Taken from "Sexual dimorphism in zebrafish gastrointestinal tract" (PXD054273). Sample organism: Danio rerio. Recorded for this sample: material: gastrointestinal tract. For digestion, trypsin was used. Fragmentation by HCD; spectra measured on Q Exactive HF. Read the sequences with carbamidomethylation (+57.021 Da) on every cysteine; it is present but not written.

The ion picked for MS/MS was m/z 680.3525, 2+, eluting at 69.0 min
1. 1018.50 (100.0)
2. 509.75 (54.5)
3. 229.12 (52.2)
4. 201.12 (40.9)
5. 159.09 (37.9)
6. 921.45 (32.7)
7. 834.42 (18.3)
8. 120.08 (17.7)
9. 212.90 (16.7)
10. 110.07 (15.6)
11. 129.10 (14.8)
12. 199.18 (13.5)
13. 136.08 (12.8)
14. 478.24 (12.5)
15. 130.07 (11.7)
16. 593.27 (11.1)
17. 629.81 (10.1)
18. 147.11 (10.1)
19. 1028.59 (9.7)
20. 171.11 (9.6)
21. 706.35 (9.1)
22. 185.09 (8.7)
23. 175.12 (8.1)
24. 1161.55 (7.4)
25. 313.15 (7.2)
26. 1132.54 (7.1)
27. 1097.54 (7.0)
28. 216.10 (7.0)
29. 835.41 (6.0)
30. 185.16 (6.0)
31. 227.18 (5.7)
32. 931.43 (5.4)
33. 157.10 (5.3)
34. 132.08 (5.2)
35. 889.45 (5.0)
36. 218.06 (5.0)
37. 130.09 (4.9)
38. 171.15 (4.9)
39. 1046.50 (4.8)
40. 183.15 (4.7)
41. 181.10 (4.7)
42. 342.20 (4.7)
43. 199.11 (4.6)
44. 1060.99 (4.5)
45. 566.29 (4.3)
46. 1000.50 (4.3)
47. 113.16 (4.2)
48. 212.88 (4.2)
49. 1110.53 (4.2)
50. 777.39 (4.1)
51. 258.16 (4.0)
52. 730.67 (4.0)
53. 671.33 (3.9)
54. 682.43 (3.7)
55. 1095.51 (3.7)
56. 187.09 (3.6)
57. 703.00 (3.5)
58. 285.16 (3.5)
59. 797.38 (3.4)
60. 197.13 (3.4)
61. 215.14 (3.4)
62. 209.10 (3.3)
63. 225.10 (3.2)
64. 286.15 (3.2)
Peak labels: y1+ +R = 175.12, y4+ +AMT = 478.24, y5+ +D = 593.27, y6+ +I = 706.35, y7+ +A = 777.39, y8+ +G = 834.42, y9+ +S = 921.45, y10+ +P = 1018.50, y10++ = 509.75, y11++ +L = 566.29, b2+ +DL = 229.12, b3+ +L = 342.20, y2-H2O+ = 258.16, y10-H2O+ = 1000.50, a2+ = 201.12, internal-PS-CO = 157.10, internal-PS = 185.09, internal-LL-CO = 199.18, internal-SGA = 216.10, internal-LL = 227.18, internal-PSGA = 313.15
ID: DLLPSGAIDAMTR 0.99
Mods: none; Calculated monoisotopic mass: 1358.6864 Da; Precursor mass error: +3.0 ppm; Matched intensity: 57%; Bonds covered: 9 of 12; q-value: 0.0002; Residues the ladder does not order: D1-L2, A10-T12